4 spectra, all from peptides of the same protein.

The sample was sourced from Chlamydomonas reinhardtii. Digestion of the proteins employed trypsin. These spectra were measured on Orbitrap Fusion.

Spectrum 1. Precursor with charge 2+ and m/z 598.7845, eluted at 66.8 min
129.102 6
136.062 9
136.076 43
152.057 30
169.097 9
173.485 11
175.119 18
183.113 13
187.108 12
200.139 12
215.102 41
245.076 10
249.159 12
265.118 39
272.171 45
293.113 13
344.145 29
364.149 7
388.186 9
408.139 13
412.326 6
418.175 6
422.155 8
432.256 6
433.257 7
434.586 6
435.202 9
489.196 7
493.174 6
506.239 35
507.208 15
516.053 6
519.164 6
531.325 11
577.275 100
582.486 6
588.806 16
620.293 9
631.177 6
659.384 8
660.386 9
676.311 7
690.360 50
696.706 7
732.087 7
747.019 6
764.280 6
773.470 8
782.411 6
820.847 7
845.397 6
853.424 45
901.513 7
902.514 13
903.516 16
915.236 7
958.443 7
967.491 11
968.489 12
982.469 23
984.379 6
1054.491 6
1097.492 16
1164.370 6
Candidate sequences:
* VDEYIAAMER | high, 99%
Peaks accounted for: 577.28 (y5+) | 690.36 (y6+) | 853.42 (y7+) | 136.08 (immonium Y) | 215.10 (b2+) | 265.12 (EY-CO internal) | 506.24 (y4+) | 344.15 (b3+) | 982.47 (y8+) | 175.12 (y1+) | 1097.49 (y9+) | 507.21 (b4+) | 293.11 (EY internal) | 408.14 (DEY internal) | 187.11 (a2+) | 245.08 (DE internal) | 435.20 (y3+) | 620.29 (b5+) | 489.20 (b4-H2O+) | 418.18 (y3-NH3+)

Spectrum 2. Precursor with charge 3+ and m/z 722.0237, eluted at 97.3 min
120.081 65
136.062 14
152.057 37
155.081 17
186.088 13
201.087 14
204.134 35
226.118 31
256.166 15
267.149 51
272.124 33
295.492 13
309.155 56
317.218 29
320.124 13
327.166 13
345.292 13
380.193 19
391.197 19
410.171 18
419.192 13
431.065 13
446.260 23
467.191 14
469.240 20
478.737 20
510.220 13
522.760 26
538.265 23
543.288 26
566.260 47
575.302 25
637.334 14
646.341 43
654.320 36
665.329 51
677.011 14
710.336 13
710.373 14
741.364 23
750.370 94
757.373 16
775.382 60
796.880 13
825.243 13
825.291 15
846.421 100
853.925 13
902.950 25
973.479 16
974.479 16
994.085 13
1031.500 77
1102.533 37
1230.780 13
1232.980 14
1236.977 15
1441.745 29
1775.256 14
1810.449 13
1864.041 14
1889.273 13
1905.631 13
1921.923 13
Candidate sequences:
* FFDGVVPGATAAGQAEAEELGK | high, 99%
Peaks accounted for: 846.42 (y8+) | 750.37 (y16++) | 1031.50 (y10+) | 120.08 (immonium F) | 775.38 (y7+) | 267.15 (a2+) | 665.33 (b6+) | 566.26 (b5+) | 646.34 (y6+) | 1102.53 (y11+) | 204.13 (y2+) | 272.12 (DGV internal) | 226.12 (PGA internal) | 317.22 (y3+) | 575.30 (y5+) | 446.26 (y4+) | 538.27 (a5+) | 741.36 (y16-H2O++) | 478.74 (y9-H2O++) | 469.24 (PGATAA internal) | 410.17 (b3+) | 155.08 (PG internal) | 757.37 (y7-H2O+) | 974.48 (y9+) | 973.48 (b10-H2O+) | 256.17 (GVV internal) | 201.09 (AE internal) | 637.33 (a6+) | 467.19 (b4+) | 186.09 (GQ internal) | 327.17 (PGAT internal) | 320.12 (FDG internal) | 419.19 (FDGV internal)

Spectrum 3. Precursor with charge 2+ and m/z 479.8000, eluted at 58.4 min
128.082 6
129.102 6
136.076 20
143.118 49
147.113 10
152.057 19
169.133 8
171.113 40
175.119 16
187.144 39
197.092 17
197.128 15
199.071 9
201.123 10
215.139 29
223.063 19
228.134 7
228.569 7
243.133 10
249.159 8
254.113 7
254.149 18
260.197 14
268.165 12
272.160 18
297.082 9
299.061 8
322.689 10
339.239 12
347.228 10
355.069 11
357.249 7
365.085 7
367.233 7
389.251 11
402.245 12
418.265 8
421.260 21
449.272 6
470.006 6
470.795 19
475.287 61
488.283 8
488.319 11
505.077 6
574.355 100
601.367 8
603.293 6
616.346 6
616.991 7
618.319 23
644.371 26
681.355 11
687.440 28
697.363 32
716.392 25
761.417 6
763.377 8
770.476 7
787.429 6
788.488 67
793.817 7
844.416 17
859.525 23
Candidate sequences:
* VATIVGASIK | high, 99%
Peaks accounted for: 574.36 (y6+) | 788.49 (y8+) | 475.29 (y5+) | 143.12 (a2+) | 171.11 (b2+) | 187.14 (TI-CO internal) | 215.14 (TI internal) | 687.44 (y7+) | 859.53 (y9+) | 421.26 (y9-H2O++) | 470.80 (p-H2O++) | 272.16 (b3+) | 254.15 (b3-H2O+) | 197.13 (TI-H2O internal) | 260.20 (y2+) | 147.11 (y1+) | 201.12 (SI internal) | 347.23 (y3+) | 418.27 (y4+) | 770.48 (y8-H2O+) | 367.23 (b4-H2O+) | 228.13 (VGA internal) | 129.10 (y1-H2O+)

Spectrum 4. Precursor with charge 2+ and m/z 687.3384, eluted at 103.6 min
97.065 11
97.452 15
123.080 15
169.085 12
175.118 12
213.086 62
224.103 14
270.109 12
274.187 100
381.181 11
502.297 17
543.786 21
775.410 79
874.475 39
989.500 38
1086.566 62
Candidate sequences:
* EGTPDVSWLDVR | high, 99%
Peaks accounted for: 274.19 (y2+) | 775.41 (y6+) | 213.09 (PD internal) | 1086.57 (y9+) | 874.48 (y7+) | 989.50 (y8+) | 543.79 (y9++) | 502.30 (y4+) | 270.11 (b3-H2O+) | 175.12 (y1+)

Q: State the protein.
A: methionine--tRNA ligase (CHLRE_02g087950v5, A0A2K3E124).

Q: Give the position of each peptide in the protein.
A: FFDGVVPGATAAGQAEAEELGK (600-621), VDEYIAAMER (627-636), EGTPDVSWLDVR (809-820), VATIVGASIK (967-976).

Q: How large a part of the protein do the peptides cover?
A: The sequence coverage is 54 of 976 residues, equal to 6%.